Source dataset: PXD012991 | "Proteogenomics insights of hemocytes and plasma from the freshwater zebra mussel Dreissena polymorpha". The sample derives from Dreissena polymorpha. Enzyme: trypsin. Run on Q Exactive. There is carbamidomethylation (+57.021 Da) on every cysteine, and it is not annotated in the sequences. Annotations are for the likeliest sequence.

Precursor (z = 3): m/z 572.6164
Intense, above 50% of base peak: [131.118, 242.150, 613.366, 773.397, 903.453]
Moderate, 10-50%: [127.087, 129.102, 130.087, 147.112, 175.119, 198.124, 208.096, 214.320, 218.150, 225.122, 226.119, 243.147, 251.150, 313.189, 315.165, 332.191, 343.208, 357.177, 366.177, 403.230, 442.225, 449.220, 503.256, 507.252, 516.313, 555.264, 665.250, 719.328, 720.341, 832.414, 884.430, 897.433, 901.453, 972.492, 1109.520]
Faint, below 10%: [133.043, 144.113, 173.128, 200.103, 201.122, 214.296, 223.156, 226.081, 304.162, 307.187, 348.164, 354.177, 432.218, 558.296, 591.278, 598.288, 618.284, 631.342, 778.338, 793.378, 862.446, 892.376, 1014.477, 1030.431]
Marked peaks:
- b2, 242.150
- y1-H2O, 129.102
- y10, 1109.520
- b2-NH3, 225.122
- y10²⁺, 555.264
- internal DIH, 366.177
- y5, 516.313
- y1-NH3, 130.087
- y1, 147.112
- y2, 218.150
- y8²⁺, 449.220
- y8, 897.433
- b3, 357.177
- y3, 332.191
- y3-NH3, 315.165
- internal PDHEDA, 665.250
- b5²⁺, 304.162
- y6, 631.342
- y2-NH3, 201.122
Peptide call: LQDIHPDHEDAINAK
Certainty: almost certain
Calculated mass: 1714.8275 Da
Error: -0.1 ppm
Backbone bonds with an ion: 9 of 14
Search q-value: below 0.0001
Species: Dreissena polymorpha
Neutral mass: 1714.827 Da